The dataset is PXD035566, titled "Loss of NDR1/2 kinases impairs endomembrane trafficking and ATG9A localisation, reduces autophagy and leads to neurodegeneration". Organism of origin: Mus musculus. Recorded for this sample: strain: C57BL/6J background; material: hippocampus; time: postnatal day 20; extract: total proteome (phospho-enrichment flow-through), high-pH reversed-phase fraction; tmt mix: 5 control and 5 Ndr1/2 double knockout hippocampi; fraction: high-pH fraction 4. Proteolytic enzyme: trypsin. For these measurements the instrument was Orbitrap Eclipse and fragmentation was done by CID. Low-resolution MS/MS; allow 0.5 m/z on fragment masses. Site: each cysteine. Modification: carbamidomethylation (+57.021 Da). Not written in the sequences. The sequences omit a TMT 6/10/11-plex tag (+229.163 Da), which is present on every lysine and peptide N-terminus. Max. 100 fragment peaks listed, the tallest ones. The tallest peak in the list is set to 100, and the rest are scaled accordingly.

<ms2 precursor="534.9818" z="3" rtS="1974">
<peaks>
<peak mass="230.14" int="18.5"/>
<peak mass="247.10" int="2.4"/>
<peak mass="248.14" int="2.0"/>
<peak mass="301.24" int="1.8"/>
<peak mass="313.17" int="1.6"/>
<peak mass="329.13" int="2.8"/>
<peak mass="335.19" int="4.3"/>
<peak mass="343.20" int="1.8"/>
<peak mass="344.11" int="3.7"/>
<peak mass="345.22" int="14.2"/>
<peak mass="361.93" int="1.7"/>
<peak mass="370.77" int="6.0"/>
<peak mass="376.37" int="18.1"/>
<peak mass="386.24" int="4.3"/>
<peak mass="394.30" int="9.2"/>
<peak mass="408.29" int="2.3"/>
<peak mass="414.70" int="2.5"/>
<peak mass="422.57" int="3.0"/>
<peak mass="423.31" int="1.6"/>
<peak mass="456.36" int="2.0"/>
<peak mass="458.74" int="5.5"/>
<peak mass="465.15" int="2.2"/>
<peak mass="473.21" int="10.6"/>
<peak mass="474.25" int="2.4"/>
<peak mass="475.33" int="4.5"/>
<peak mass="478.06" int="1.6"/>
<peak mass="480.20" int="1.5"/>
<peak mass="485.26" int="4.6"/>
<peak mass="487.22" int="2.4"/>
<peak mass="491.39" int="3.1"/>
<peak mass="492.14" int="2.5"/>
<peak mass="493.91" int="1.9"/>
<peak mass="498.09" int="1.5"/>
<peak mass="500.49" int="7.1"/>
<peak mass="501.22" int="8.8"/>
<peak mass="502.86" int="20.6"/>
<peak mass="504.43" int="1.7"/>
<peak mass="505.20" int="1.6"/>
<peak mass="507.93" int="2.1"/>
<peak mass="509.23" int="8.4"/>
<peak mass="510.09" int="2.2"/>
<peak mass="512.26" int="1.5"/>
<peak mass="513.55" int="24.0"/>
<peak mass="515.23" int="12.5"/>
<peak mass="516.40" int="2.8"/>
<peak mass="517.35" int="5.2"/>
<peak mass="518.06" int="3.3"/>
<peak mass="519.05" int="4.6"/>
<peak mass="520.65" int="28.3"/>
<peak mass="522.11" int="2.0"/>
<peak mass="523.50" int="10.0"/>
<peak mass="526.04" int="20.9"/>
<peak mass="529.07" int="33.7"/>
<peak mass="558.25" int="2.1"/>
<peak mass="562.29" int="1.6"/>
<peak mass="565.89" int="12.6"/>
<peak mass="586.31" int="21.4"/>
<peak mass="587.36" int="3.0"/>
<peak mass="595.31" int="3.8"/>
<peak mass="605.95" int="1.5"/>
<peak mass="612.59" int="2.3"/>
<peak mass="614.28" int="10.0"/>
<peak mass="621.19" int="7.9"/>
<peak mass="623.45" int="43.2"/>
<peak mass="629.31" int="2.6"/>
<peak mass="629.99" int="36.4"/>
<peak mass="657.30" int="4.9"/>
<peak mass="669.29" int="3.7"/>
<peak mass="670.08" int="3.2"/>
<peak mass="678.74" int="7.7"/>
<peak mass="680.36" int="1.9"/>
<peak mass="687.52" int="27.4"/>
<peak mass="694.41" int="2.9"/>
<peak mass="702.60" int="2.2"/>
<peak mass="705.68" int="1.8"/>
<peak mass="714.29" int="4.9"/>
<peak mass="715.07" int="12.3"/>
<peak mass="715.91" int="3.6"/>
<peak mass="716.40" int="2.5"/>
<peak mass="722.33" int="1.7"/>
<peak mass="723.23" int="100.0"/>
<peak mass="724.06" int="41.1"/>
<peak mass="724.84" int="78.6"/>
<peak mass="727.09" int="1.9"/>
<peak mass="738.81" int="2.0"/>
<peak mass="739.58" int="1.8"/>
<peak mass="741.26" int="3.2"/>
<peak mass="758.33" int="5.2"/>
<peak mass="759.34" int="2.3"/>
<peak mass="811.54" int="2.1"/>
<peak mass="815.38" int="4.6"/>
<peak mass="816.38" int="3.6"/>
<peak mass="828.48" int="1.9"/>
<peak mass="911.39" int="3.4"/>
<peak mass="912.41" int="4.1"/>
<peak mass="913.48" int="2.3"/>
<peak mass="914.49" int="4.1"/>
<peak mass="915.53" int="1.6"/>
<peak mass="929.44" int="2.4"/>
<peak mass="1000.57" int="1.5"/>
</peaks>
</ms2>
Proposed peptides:
- DQITAGNAARK - 0.99
Mods: only the fixed ones
Formula: C62[13C]8H121N19[15N]2O21
Mass error: -1.2 ppm
Share of listed intensity explained: 27%
Bonds covered: 8 of 10
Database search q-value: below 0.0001
Source protein: Bifunctional phosphoribosylaminoimidazole carboxylase/phosphoribosylaminoimidazole succinocarboxamide synthetase (Paics, Q9DCL9)
Protein positions: 37-47
Taxon: Mus musculus
Neutral mass: 1601.924 Da
Order not shown by the fragments: A8-R10
Peak annotations: 629.99 (y(10)^2); 529.07 (precursor-H2O^3); 687.52 (b(4)); 586.31 (b(3)); 376.37 (y(1)); 345.22 (b(1)); 565.89 (y(9)^2); 515.23 (y(2)-NH3); 473.21 (b(2)); 614.28 (b(10)^2); 509.23 (y(8)^2); 758.33 (b(5)); 815.38 (b(6)); 587.36 (b(3)+i); 516.40 (y(2)-NH3+i); 929.44 (b(7)); 474.25 (b(2)+i); 759.34 (b(5)+i)